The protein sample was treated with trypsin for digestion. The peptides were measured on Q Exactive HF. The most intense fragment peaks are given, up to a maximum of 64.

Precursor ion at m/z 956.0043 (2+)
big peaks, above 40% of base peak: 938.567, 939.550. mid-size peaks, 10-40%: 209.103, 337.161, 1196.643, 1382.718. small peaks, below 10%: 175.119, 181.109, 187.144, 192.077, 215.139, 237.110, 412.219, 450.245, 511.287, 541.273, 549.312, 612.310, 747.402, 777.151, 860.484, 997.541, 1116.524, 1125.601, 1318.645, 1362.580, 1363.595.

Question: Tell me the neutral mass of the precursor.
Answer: Take the m/z, subtract 1.00728, multiply what remains by 2, and you get 1909.994 Da.

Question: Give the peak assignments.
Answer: 175.119 [y1 +R], 747.402 [y6], 860.484 [y7 +L], 997.541 [y8 +H], 1125.601 [y9 +Q], 1196.643 [y10 +A], 1382.718 [y11 +W], 215.139 [b2 +TL], 412.219 [b4-H2O], 511.287 [b5-H2O], 187.144 [a2], 337.161 [internal AQH], 450.245 [internal AQHL]

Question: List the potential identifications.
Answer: TLNTVWAQHLSEEVKR 0.99

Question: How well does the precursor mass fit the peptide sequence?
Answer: Computed m/z 956.0078, giving -3.6 ppm error.

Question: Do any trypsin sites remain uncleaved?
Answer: 1; cleavage was missed after K15.

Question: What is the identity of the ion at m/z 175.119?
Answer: Peak m/z 175.119 -> y1: the last residue (R), charge 1+.